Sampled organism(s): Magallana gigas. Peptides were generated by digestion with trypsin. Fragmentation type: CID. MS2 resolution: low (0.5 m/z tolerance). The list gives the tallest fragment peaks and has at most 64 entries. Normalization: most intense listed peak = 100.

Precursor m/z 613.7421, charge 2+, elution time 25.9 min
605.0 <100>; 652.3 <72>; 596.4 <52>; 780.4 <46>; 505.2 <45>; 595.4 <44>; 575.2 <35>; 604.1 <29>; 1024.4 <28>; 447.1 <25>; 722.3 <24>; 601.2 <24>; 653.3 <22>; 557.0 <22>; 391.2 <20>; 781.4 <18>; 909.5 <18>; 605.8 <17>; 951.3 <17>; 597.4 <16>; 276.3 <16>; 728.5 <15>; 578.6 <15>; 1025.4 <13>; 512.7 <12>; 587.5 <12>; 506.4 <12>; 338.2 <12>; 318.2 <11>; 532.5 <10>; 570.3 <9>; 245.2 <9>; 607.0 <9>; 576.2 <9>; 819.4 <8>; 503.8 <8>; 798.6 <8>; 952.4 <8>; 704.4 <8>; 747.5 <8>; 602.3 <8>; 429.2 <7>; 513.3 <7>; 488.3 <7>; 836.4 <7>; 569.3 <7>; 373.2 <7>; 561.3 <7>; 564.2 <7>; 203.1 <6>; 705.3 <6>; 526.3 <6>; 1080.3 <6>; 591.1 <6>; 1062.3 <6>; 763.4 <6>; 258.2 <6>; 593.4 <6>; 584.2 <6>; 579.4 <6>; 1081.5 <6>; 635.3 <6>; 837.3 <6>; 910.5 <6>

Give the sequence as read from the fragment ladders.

The neutral mass of the precursor (m/z 613.7421, 2+) is 1225.470 Da.

Starting from water plus a proton (19.018), the y series reads from the C-terminus:
y2 276.3: +257.3 = a gap that fits A + W, or C(+57.02) + P, or E + K/Q, or R + T (order open)
y3 391.2: +114.9 = D
y4 505.2: +114.0 = N
y5 652.3: +147.1 = F
y6 780.4: +128.1 = K/Q
y7 909.5: +129.1 = E
y8 1024.4: +114.9 = D
What remains between the final y ion and the whole peptide (MH+)? 202.1 = a gap that fits A + M, or D + S, or T + T (order open)

b series from the N-terminal end, starting value H+ (1.007):
b2 203.1: +202.1 = a gap that fits A + M, or D + S, or T + T (order open)
b3 318.2: +115.1 = D
b4 447.1: +128.9 = E
b5 575.2: +128.1 = K/Q
b6 722.3: +147.1 = F
b7 836.4: +114.1 = N
b8 951.3: +114.9 = D
b9 1080.3: +129.0 = E
The gap from the last b ion to the whole peptide (MH+, less water) is 128.2, which corresponds to K/Q

The steps fix [gap 202.1]DE(K/Q)FNDE(K/Q), where a mass stands for residues that they leave open.

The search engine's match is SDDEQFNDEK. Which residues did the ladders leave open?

202.1 Da is SD, whose residues add up to 202.059.
Total: 1225.473 Da calculated, 1225.470 Da from the precursor.

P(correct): 0.99
Fragment annotation:
ion	m/z
b2	203.1
y2-H2O	258.2
y2	276.3
b3	318.2
y3-H2O	373.2
y3	391.2
b4-H2O	429.2
b4	447.1
y4-NH3	488.3
y4	505.2
y4 13C	506.4
y9-H2O^2	561.3
y9^2	570.3
b5	575.2
b5 13C	576.2
precursor-H2O^2	605.0
y5-NH3	635.3
y5	652.3
y5 13C	653.3
b6-H2O	704.4
b6	722.3
y6-NH3	763.4
y6	780.4
y6 13C	781.4
b7-NH3	819.4
b7	836.4
y7	909.5
y7 13C	910.5
b8	951.3
b8 13C	952.4
y8	1024.4
y8 13C	1025.4
b9-H2O	1062.3
b9	1080.3